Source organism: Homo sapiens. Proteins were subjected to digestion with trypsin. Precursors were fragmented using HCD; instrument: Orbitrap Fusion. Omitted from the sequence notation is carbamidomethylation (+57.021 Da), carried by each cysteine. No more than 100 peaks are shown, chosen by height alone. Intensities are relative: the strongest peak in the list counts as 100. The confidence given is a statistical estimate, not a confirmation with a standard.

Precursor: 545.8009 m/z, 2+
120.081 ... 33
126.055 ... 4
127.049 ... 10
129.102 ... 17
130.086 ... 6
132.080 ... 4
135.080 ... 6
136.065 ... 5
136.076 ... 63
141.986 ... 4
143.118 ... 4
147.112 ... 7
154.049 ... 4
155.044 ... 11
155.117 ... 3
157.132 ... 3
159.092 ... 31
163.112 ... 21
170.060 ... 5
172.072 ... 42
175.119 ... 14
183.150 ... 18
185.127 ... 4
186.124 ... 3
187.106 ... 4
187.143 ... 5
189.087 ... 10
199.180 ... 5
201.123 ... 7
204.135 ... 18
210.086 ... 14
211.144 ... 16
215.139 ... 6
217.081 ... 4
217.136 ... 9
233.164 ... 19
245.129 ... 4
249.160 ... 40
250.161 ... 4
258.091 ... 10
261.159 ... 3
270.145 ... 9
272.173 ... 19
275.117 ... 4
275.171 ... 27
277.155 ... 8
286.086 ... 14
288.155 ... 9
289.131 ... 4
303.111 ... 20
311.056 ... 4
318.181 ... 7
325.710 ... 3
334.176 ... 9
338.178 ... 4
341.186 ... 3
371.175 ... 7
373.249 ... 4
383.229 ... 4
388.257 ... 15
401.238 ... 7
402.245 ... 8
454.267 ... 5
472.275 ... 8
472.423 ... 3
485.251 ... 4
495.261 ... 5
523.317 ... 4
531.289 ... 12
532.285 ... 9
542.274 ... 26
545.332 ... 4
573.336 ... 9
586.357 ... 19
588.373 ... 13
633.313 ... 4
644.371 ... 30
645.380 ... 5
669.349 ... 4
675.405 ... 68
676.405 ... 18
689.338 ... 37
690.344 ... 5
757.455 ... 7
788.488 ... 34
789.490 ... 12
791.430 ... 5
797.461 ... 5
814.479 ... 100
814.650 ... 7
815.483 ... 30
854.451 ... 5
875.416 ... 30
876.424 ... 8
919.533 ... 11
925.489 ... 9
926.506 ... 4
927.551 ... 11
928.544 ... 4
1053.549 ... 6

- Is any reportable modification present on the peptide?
  No modification to report.

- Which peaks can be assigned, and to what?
  147.11 -> y1 | 204.14 -> y2 | 275.17 -> y3 | 388.26 -> y4 | 588.37 -> y6 | 675.41 -> y7 | 788.49 -> y8 | 919.53 -> y9 | 172.07 -> b2 | 303.11 -> b3 | 129.10 -> y1-H2O | 130.09 -> y1-NH3 | 186.12 -> y2-H2O | 187.11 -> y2-NH3 | 155.04 -> b2-NH3 | 286.09 -> b3-NH3 | 275.12 -> a3 | 270.15 -> internal-LSS-H2O | 288.16 -> internal-LSS | 401.24 -> internal-LSSL | 676.41 -> y7 M+1 | 789.49 -> y8 M+1

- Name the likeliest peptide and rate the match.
  GNMLSSLLAGK, 99%

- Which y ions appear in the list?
  y1, y2, y3, y4, y6, y7, y8 and y9.

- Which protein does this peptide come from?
  Cystathionine beta-synthase (CBS, P35520), residues 462 to 472.